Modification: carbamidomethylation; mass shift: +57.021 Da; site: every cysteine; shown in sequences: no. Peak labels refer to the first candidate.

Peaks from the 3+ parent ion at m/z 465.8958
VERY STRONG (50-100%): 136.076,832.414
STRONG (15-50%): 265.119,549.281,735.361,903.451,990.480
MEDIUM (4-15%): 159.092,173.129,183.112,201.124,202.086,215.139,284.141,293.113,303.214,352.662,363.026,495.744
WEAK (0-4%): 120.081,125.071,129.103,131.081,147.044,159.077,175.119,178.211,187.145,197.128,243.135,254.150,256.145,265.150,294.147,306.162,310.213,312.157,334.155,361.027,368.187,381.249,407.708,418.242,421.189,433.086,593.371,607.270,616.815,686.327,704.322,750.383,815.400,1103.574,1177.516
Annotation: 303.21 y2, 418.24 y3, 549.28 y4, 735.36 y5, 368.19 y5++, 832.41 y6, 903.45 y7, 990.48 y8, 495.74 y8++, 1103.57 y9, 616.82 y10++, 293.11 b2, 129.10 y1-H2O, 407.71 y6-H2O++, 265.12 a2, 131.08 int. SA-CO, 159.08 int. SA, 173.13 int. IS-CO, 183.11 int. IS-H2O, 201.12 int. IS, 215.14 int. EI-CO, 243.14 int. EI, 256.15 int. PW-CO, 284.14 int. PW, 136.08 imm. Y, 159.09 imm. W
Peptide: YEISAPWMDRK
ID confidence: 75%
Other contenders: YELSAPWMDRK - 25%
I/L variants: identical fragment masses.
Neutral mass: 1394.666 Da

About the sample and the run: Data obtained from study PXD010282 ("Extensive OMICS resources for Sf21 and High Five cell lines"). Species in the dataset: Spodoptera frugiperda and Trichoplusia ni. Sample details: strain: High Five; material: cells; extract: tryptic peptides, high pH reversed-phase prefractionated; method: MaxQuant Andromeda peak list, HCD FTMS. Proteins were cut into peptides with trypsin. Processing: isotope clusters collapsed and converted to charge 1; other peaks left as measured.